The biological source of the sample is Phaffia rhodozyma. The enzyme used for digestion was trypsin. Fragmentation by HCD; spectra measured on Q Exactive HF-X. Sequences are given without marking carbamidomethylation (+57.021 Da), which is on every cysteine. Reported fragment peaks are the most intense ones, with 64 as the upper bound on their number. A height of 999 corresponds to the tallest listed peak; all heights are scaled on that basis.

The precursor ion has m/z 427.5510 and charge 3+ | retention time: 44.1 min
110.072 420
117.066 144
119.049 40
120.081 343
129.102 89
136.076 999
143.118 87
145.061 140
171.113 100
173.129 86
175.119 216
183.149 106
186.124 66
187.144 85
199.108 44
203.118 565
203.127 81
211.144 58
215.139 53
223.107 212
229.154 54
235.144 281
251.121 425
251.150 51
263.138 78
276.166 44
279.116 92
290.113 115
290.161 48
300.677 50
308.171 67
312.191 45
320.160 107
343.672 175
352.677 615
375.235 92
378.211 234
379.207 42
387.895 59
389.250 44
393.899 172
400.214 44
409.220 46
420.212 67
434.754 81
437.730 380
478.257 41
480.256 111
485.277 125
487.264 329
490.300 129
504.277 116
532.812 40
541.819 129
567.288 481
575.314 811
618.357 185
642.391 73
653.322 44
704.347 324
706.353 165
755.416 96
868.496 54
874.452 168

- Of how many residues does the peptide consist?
  Number of residues: 12.

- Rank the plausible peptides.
    GSYVGIHSTGFR: 0.99

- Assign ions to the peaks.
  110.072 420 immonium H
117.066 144 a(2)
119.049 40 unassigned
120.081 343 immonium F
129.102 89 unassigned
136.076 999 immonium Y
143.118 87 int GI-CO
145.061 140 b(2)
171.113 100 int GI
173.129 86 unassigned
175.119 216 y(1)
183.149 106 unassigned
186.124 66 unassigned
187.144 85 unassigned
199.108 44 unassigned
203.118 565 unassigned
203.127 81 unassigned
211.144 58 unassigned
215.139 53 unassigned
223.107 212 unassigned
229.154 54 unassigned
235.144 281 int YV-CO
251.121 425 unassigned
251.150 51 int IH
263.138 78 int YV
276.166 44 unassigned
279.116 92 unassigned
290.113 115 b(3)-H2O
290.161 48 unassigned
300.677 50 unassigned
308.171 67 int GIH
312.191 45 unassigned
320.160 107 int YVG
343.672 175 y(6)-H2O^2
352.677 615 y(6)^2
375.235 92 unassigned
378.211 234 unassigned
379.207 42 y(3)
387.895 59 unassigned
389.250 44 unassigned
393.899 172 unassigned
400.214 44 y(7)-H2O^2
409.220 46 y(7)^2
420.212 67 unassigned
434.754 81 unassigned
437.730 380 y(8)^2
478.257 41 y(9)-H2O^2
480.256 111 y(4)
485.277 125 unassigned
487.264 329 y(9)^2
490.300 129 unassigned
504.277 116 unassigned
532.812 40 unassigned
541.819 129 unassigned
567.288 481 y(5)
575.314 811 unassigned
618.357 185 unassigned
642.391 73 unassigned
653.322 44 unassigned
704.347 324 y(6)
706.353 165 unassigned
755.416 96 unassigned
868.496 54 unassigned
874.452 168 y(8)

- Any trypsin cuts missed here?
  Zero.

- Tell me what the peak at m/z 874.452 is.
  The peak at m/z 874.452 is the ion y(8), which here means the last 8 residues (GIHSTGFR), charge 1+.

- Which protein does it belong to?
  ATP-dependent RNA helicase SUB2 (A0A0F7SJF6), residues 83 to 94.